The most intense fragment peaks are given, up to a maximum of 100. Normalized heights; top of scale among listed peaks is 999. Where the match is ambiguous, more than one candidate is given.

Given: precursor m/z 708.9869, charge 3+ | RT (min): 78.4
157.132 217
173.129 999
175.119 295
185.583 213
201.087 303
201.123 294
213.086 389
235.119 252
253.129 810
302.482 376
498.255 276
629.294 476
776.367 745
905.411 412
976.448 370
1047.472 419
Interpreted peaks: 498.255 = y4+ | 629.294 = y5+ +M | 776.367 = y6+ +F | 905.411 = y7+ +E | 976.448 = y8+ +A | 1047.472 = y9+ +A | 201.123 = b2+ +LS | 173.129 = a2+ | 201.087 = internal AE
Best hit: LSGMTGTAETEAAEFMSTYK (0.85) / something unlisted (0.15)
Chemical formula: C90H141N21O34S2
Intensity explained: 63%
Bond coverage: 7 of 19
Protein: Protein translocase subunit SecA (secA, A0A4Y3QIV0)
Location: 369-388
Observed mass: 2123.939 Da

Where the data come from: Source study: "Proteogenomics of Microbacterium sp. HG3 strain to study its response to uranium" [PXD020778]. Sample from Microbacterium sp. Conditions of this sample: strain: HG3. Digested with trypsin. These spectra were measured on Q Exactive HF.